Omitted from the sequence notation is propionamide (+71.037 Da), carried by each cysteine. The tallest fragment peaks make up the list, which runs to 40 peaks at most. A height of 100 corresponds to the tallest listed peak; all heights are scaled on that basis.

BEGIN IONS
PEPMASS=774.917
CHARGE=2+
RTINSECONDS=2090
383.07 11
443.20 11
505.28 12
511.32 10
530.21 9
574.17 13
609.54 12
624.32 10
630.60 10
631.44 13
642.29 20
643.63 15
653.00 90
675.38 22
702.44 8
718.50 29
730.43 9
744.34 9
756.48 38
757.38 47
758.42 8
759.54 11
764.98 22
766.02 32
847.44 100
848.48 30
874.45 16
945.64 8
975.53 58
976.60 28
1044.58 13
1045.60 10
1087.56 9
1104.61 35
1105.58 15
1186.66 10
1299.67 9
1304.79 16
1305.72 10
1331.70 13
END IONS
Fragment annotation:
  505.28 y5
  675.38 y7
  847.44 y9
  975.53 y10
  1104.61 y11
  609.54 y12^2
  1304.79 y13
  653.00 y13^2
  718.50 y14^2
  574.17 b5
  702.44 b6
  759.54 b7
  874.45 b8
  1044.58 b10
  1331.70 b13
  1087.56 y11-NH3
  766.02 parent-H2O^2
  848.48 y9 iso1
  976.60 y10 iso1
  1045.60 b10 iso1
  1105.58 y11 iso1
  1305.72 y13 iso1
Putative IDs:
* LMSLEKGDAVTSVAK 99%
Mods: none
Backbone bonds with an ion: 10 of 14
Order not fixed by the main ion series: A9-V10, T11-V13, A14-K15

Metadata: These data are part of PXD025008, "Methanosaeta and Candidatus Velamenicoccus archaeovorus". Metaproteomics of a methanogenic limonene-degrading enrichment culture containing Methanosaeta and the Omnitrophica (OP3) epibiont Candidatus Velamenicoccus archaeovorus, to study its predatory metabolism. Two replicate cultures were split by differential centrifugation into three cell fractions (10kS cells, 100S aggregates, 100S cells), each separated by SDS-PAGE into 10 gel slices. Experimental condition: run type: fraction series; organism: Methanosaeta and Candidatus Velamenicoccus archaeovorus (enrichment culture); material: cells; medium: methanogenic medium with limonene as carbon source; extract: 10 000 S pellet (10kS cells); fraction: gel slice 04. The digestion used trypsin. The measurements used LTQ Orbitrap Velos as the mass spectrometer and CID for fragmentation. Fragment m/z values are accurate only to about 0.5.